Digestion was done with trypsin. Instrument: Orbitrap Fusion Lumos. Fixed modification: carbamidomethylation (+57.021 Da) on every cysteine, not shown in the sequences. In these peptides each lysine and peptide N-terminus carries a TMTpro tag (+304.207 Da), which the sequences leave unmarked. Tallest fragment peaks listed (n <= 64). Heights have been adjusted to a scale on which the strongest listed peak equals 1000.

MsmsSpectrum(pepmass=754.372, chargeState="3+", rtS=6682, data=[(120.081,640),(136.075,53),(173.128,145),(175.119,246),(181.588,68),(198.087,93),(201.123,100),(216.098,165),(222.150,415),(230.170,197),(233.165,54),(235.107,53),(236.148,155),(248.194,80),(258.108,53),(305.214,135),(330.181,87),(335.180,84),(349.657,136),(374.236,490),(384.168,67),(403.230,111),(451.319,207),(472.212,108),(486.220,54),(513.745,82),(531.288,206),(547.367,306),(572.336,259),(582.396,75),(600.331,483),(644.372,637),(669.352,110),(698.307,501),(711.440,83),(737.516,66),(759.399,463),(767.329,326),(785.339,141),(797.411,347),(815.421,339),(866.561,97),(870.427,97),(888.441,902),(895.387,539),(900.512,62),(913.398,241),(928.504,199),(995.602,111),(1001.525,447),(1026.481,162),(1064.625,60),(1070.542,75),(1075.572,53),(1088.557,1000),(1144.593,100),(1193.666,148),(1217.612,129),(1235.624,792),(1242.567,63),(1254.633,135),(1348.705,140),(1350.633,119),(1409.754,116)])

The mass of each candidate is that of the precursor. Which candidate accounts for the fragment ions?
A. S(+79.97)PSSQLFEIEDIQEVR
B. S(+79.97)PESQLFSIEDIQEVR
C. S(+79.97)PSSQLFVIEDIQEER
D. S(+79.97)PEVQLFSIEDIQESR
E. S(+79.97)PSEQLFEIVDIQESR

B, which is S(+79.97)PESQLFSIEDIQEVR.

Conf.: near certain, 99%
Assignments: Imm-F = 120.081, int. SI-CO = 173.128, y(1) = 175.119, int. SQ-H2O = 198.087, int. SI = 201.123, int. SQ = 216.098, int. FS = 235.107, int. QE = 258.108, cleaved tag = 305.214, y(3) = 403.230, b(1) = 472.212, int. EDIQ = 486.220, y(4) = 531.288, b(3)-H3PO4 = 600.331, y(5) = 644.372, b(3) = 698.307, y(6) = 759.399, b(4)-H2O = 767.329, b(4) = 785.339, b(5)-H3PO4 = 815.421, y(7)-H2O = 870.427, y(7) = 888.441, b(5)-H2O = 895.387, b(5) = 913.398, b(6)-H3PO4 = 928.504, y(8) = 1001.525, b(6) = 1026.481, y(9)-H2O = 1070.542, b(7)-H3PO4 = 1075.572, y(9) = 1088.557, y(10)-H2O = 1217.612, y(10) = 1235.624, b(8)-H2O = 1242.567, y(11) = 1348.705